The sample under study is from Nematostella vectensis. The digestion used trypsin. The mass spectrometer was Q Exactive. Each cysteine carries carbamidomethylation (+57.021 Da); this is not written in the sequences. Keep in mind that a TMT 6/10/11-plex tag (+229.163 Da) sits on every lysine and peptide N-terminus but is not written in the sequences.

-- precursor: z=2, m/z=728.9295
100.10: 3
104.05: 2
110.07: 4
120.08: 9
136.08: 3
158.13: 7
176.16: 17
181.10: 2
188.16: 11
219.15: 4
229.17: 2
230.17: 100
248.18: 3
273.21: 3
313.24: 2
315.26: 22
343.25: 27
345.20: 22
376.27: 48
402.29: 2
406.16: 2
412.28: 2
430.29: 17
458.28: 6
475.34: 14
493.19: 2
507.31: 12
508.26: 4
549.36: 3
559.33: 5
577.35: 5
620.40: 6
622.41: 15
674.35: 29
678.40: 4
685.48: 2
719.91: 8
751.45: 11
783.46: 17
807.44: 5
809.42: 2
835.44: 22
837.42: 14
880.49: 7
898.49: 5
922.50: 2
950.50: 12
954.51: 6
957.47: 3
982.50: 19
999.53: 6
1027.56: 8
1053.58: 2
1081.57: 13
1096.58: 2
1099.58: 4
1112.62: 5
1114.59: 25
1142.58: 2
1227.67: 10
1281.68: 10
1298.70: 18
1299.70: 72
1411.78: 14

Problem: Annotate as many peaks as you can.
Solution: [(376.27, "y1+ +K"), (475.34, "y2+ +V"), (622.41, "y3+ +F"), (751.45, "y4+ +E"), (880.49, "y5+ +E"), (1027.56, "y6+ +F"), (1114.59, "y7+ +S"), (343.25, "b1+ +I"), (430.29, "b2+ +S"), (577.35, "b3+ +F"), (835.44, "b5+ +EE"), (982.50, "b6+ +F"), (1081.57, "b7+ +V"), (1096.58, "y7-H2O+"), (412.28, "b2-H2O+"), (315.26, "a1+"), (402.29, "a2+"), (549.36, "a3+"), (807.44, "a5+"), (954.51, "a6+"), (1053.58, "a7+"), (719.91, "parent-H2O++"), (406.16, "internal FEE"), (493.19, "internal SFEE"), (120.08, "immonium F"), (230.17, "intact tag")]

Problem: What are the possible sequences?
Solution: ISFEEFVK 99%

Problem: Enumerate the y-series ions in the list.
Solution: y1, y2, y3, y4, y5, y6 and y7.